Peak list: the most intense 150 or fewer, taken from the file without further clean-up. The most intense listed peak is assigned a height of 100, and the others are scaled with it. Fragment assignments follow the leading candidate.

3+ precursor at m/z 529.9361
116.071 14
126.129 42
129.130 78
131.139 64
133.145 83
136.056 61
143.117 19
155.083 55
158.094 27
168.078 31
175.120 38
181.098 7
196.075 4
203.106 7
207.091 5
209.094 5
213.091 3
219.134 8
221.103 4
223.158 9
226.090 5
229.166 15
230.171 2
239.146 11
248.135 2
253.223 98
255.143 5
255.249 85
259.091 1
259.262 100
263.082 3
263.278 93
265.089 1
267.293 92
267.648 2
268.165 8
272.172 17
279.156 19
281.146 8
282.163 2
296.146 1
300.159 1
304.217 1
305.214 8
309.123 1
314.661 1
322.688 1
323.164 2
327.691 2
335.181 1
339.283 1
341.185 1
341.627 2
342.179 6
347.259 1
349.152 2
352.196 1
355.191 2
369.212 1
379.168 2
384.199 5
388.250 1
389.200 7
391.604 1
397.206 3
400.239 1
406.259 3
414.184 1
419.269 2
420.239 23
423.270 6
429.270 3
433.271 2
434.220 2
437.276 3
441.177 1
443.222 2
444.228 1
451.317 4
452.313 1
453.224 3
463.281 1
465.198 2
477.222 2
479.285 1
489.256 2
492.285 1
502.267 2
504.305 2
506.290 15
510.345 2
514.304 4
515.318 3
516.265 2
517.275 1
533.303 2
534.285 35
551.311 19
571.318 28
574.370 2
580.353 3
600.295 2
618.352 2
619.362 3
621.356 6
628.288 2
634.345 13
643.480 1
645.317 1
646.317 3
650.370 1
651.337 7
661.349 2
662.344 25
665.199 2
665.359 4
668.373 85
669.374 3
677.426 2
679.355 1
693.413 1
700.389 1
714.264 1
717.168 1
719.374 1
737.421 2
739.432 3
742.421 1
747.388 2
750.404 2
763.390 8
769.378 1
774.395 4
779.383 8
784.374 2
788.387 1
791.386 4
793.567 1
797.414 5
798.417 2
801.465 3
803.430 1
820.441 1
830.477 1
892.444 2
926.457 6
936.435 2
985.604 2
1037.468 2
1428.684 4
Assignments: 175.120 -> y1 +R, 272.172 -> y2 +P, 514.304 -> y4 +LE, 571.318 -> y5 +G, 668.373 -> y6 +P, 797.414 -> y7 +E, 926.457 -> y8 +E, 420.239 -> b1 +[TMTpro]-D, 534.285 -> b2 +N, 662.344 -> b3 +Q, 791.386 -> b4 +E, 158.094 -> y1-NH3, 255.143 -> y2-NH3, 645.317 -> b3-NH3, 506.290 -> a2, 634.345 -> a3, 763.390 -> a4, 268.165 -> int(PGL), 397.206 -> int(EPGL), 305.214 -> tag ion, 126.129 -> reporter, 129.130 -> reporter, 131.139 -> reporter, 133.145 -> reporter, 669.374 -> y6 iso1, 798.417 -> y7 iso1
Best hit: [TMTpro]-DNQEEPGLEPR
Conf.: 0.99
Chemical formula: C60[13C]7H107N17[15N]2O25
Precursor error: +0.2 ppm
Matched intensity: 39%
Bonds covered: 9 of 10
Source protein: CAAX prenyl protease (Zmpste24, G3HCM4)
Location: 293-303
Precursor neutral mass: 1586.786 Da

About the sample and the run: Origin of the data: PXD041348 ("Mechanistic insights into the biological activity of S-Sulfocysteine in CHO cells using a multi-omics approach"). Material from Cricetulus griseus was analysed. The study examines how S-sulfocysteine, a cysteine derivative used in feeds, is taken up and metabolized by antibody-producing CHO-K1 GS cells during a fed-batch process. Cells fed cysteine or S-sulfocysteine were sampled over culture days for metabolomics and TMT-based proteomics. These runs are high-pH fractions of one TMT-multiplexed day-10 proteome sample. The sample: run type: fraction series; strain: CHO-K1 GS; material: cells; extract: tryptic peptides, high pH reversed-phase fraction; fraction: fraction 1. The digestion used trypsin. Which instrument? timsTOF Pro.